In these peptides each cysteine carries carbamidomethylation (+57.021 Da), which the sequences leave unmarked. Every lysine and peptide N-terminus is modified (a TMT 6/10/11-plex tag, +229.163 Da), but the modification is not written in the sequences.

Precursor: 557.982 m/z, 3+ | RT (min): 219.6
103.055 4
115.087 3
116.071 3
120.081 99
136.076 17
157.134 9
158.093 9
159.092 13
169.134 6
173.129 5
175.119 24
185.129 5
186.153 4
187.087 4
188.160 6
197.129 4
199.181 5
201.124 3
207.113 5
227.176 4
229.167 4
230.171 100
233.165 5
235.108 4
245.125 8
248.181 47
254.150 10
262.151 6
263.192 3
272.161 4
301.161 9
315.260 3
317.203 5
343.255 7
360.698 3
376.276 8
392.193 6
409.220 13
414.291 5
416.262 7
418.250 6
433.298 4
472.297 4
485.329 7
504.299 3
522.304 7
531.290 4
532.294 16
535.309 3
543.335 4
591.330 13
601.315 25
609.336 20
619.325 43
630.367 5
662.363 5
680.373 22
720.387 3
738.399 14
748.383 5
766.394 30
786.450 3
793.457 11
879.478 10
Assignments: [(230.171, "intact tag"), (120.081, "immonium F"), (619.325, "b4"), (766.394, "b5"), (601.315, "b4-H2O"), (175.119, "y1"), (680.373, "y6"), (609.336, "y5"), (532.294, "b3"), (738.399, "a5"), (409.220, "y3"), (591.330, "y5-H2O"), (793.457, "y7"), (879.478, "b6"), (254.150, "internal LAS-H2O"), (158.093, "y1-NH3"), (157.134, "internal LA-CO"), (245.125, "y2-NH3"), (522.304, "y4"), (392.193, "y3-NH3"), (262.151, "y2"), (418.250, "b2"), (748.383, "b5-H2O"), (173.129, "internal SL-CO"), (317.203, "b1"), (185.129, "internal LA"), (207.113, "internal SF-CO"), (662.363, "y6-H2O"), (199.181, "internal IL-CO"), (272.161, "internal LAS"), (235.108, "internal SF"), (227.176, "internal IL"), (504.299, "a3"), (201.124, "internal SL")]
Top candidate: STNSFILASLFSR (99%)
Modifications: only the fixed ones; Bonds covered: 12 of 12; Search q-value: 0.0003; Protein: ATP synthase F0 subunit 4 (atp4, Q6VED8); Protein's organism: Emiliania huxleyi; Order not fixed by the main ion series: none

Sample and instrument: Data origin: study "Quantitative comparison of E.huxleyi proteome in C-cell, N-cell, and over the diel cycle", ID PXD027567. Organism(s): Emiliania huxleyi. Proteins were cut into peptides with trypsin. Instrument: Q Exactive HF, HCD.